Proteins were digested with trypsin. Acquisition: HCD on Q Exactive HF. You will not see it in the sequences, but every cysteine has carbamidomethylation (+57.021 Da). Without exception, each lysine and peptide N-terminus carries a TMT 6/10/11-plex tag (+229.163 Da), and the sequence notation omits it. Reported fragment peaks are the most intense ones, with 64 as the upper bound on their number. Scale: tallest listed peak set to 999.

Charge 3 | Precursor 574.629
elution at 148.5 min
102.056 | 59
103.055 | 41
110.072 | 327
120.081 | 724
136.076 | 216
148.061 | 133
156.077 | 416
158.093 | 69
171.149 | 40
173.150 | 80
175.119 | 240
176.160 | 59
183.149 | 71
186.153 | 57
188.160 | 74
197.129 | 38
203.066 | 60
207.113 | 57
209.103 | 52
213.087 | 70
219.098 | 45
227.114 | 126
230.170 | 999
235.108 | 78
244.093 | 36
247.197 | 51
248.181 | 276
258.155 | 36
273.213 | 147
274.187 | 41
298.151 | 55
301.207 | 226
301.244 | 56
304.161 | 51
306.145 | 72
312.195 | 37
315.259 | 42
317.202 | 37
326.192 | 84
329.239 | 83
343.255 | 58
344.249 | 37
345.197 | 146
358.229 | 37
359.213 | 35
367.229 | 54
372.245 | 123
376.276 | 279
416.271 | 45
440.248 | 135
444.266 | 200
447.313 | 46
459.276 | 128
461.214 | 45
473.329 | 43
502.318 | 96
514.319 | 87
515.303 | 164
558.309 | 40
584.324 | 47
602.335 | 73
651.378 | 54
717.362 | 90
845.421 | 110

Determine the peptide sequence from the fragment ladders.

Taking the precursor at m/z 574.629 with its charge of 3+, we get a neutral mass of 1720.865 Da.

Reading from the C-terminal end, the y series starts at water plus a proton (19.018):
y1 156.077: +137.059 = H
y2 227.114: +71.037 = A
y3 298.151: +71.037 = A
y4 461.214: +163.063 = Y
Difference between MH+ and the last y ion: 1260.66 = a gap that this step does not resolve

b-ion ladder, read starting at the N-terminus, from a single proton (1.007):
b1 345.197: +344.190 = D with the terminal +229.16
b2 444.266: +99.069 = V
b3 515.303: +71.037 = A
b4 602.335: +87.032 = S
b5 717.362: +115.027 = D
b6 845.421: +128.059 = Q

The complement of y 461.214 lies 416.24 from b 845.421: a gap that this step does not resolve

These singly charged ions give only part of the sequence: DVASDQ<gap 416.24>YAAH.

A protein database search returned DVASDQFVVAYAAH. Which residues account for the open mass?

416.24 = FVVA (calculated 416.242)
Total: 1720.862 Da calculated, 1720.865 Da from the precursor.

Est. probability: 0.99
Ions assigned: tag ion = 230.170, imm F = 120.081, y_1 = 156.077, imm H = 110.072, imm Y = 136.076, b_2 = 444.266, b_3 = 515.303, b_1 = 345.197, y_2 = 227.114, b_6 = 845.421, b_5 = 717.362, b_4 = 602.335, int AYA = 306.145, y_3 = 298.151, y_2-H2O = 209.103, b_4-H2O = 584.324, a_2 = 416.271, y_4 = 461.214, a_1 = 317.202